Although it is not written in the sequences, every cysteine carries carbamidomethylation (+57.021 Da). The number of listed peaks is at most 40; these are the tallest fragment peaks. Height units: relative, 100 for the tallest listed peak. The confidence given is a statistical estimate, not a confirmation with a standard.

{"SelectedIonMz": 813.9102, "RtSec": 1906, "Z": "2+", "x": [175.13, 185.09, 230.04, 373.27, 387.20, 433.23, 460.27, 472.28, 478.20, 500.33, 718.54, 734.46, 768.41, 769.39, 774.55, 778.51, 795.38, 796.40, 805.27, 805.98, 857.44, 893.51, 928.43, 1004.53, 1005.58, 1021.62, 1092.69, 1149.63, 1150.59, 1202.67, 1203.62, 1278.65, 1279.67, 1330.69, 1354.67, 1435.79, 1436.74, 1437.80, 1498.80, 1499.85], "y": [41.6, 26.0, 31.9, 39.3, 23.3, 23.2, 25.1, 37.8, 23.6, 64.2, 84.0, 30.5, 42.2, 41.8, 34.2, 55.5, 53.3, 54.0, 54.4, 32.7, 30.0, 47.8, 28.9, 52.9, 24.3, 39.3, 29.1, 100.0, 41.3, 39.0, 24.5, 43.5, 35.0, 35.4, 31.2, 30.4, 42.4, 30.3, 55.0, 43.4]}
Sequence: KGYEGAQDYDLVLR (confidence 99%)
Mods: none
Theoretical neutral mass: 1625.8049 Da
Bond coverage: 10 of 13
Peak annotations: 175.13 -> y1, 387.20 -> y3, 460.27 -> b4-H2O, 478.20 -> b4, 500.33 -> y4, 734.46 -> b7, 778.51 -> y6, 805.27 -> precursor-H2O 2+, 893.51 -> y7, 1021.62 -> y8, 1092.69 -> y9, 1149.63 -> y10, 1150.59 -> y10 M+1, 1278.65 -> y11, 1279.67 -> y11 M+1, 1498.80 -> y13, 1499.85 -> y13 M+1

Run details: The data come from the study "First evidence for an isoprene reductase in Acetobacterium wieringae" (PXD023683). Recorded for this sample: organism: enrichment culture (Acetobacterium wieringae and Comamonas sp.); material: cells; medium: H2/bicarbonate minimal medium; treatment: isoprene; time: 10 days. Cleavage enzyme: trypsin. The instrument was Orbitrap Fusion Lumos, and the fragmentation method was HCD. Fragments were measured at unit resolution, so match them within 0.5 m/z.